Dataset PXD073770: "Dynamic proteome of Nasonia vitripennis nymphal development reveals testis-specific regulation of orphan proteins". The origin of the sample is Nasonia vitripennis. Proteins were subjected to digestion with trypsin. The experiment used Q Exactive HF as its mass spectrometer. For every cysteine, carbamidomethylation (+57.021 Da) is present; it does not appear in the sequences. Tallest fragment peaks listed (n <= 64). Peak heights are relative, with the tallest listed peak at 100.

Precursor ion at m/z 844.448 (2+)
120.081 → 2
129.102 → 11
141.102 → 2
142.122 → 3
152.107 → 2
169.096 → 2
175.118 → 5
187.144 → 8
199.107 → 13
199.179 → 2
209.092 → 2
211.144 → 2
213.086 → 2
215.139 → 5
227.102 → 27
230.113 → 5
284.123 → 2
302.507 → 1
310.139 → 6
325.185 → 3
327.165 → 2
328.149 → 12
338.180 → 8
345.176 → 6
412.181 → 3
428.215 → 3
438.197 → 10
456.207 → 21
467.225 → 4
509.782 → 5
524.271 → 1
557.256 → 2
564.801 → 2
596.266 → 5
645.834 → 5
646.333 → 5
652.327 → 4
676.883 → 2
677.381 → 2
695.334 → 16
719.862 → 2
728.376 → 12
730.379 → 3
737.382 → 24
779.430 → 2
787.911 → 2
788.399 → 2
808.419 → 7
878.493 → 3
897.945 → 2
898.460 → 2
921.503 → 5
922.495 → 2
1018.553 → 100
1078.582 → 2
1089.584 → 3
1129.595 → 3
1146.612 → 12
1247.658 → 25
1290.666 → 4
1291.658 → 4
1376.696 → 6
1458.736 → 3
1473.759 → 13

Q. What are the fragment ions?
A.
y8: 1018.553
int. PE: 227.102
y10: 1247.658
y12++: 737.382
int. PETQ: 456.207
y5: 695.334
y12: 1473.759
int. TP: 199.107
int. TPE: 328.149
y9: 1146.612
y12-H2O++: 728.376
a2: 187.144
y2: 338.180
y6: 808.419
y11: 1376.696
int. TPE-H2O: 310.139
y4: 596.266
y7: 921.503
b2: 215.139
y8++: 509.782
y1: 175.118
int. TQ: 230.113
y3: 467.225
b6-H2O: 652.327
y9-NH3: 1129.595
y9-H2O++: 564.801
int. PL: 211.144
int. PE-H2O: 209.092
y13++: 787.911
int. TQP: 327.165
b5-H2O: 524.271

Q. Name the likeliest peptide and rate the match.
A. {"LTPETQPLIVEEYR": "confident"}

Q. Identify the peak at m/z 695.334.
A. The peak at m/z 695.334 comes from y5, that is, the last 5 residues (VEEYR), charge 1+.